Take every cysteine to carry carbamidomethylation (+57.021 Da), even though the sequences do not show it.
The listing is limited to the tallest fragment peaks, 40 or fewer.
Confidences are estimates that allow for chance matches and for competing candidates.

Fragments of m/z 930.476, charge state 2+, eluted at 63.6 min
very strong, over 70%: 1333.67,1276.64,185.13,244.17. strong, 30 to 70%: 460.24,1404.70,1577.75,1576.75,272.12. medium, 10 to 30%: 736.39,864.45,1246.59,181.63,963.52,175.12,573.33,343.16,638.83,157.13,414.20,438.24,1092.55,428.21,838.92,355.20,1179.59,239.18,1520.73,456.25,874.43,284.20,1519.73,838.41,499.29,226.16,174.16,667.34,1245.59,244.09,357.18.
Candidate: IAVGDAGPSEVQYISEPK, secure
Modifications: none; Formula: C82H130N20O29; Calculated mass: 1858.9313 Da; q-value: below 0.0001; Precursor neutral mass: 1858.937 Da
Fragment matches: 1333.67 = y12, 1276.64 = y11, 185.13 = b2, 244.17 = y2, 460.24 = y4, 1404.70 = y13, 1577.75 = y15 isotope, 1576.75 = y15, 272.12 = int VGD, 736.39 = y6, 864.45 = y7, 963.52 = y8, 573.33 = y5, 343.16 = int AVGD, 638.83 = y11 2+, 157.13 = a2, 438.24 = b5-H2O, 1092.55 = y9, 838.92 = y16 2+ isotope, 355.20 = y3-H2O, 1179.59 = y10, 1520.73 = y14 isotope, 456.25 = b5, 284.20 = b3, 1519.73 = y14, 838.41 = y16 2+, 226.16 = y2-H2O, 667.34 = y12 2+, 244.09 = int GDA, 357.18 = int EVQ

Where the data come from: The material is from Cricetulus griseus. Sample conditions: strain: CHO-K1GS (non-antibody producing); material: cell pellet; medium: CD FortiCHO with 4 mM L-glutamine; treatment: cycloheximide before harvest; dose: 100 µg/ml for 5 min; time: 96 h (exponential phase). Protein digestion was performed with trypsin. The fragmentation method was HCD, and the measurements were made on Orbitrap Eclipse.